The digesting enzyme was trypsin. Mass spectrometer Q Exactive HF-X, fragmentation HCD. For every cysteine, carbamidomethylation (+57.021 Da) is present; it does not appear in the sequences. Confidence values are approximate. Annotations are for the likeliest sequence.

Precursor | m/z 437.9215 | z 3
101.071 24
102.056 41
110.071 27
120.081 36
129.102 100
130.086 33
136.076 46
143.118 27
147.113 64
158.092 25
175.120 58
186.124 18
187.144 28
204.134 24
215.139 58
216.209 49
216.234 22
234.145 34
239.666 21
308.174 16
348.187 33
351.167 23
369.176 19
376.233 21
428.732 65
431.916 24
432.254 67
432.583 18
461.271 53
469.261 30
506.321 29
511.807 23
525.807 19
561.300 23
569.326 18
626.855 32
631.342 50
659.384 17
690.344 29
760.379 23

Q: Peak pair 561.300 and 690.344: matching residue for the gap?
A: Spacing 129.044 -> glutamate (E), residue mass 129.043.

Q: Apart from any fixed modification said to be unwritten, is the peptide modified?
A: No reportable modification.

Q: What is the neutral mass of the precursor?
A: M = (m/z − 1.00728) × 3 = 1310.743 Da.

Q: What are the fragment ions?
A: 432.25 [y4], 175.12 [y1], 102.06 [imm(E)], 469.26 [b8 2+], 690.34 [y6], 506.32 [b4-NH3], 158.09 [y1-NH3], 431.92 [parent-H2O 3+], 561.30 [y5], 376.23 [b6 2+], 525.81 [b9 2+], 569.33 [b10 2+]

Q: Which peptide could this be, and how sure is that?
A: RRPIVEEGISR, 0.99

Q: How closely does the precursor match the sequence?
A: Error +0.6 ppm vs. calculated m/z 437.9212.

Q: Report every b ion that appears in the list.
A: b6, b8, b9 and b10.

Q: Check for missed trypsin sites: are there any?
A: It contains 1, located after R1.

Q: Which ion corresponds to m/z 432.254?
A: m/z 432.254 is assigned as y4, that is, the last 4 residues (GISR), charge 1+.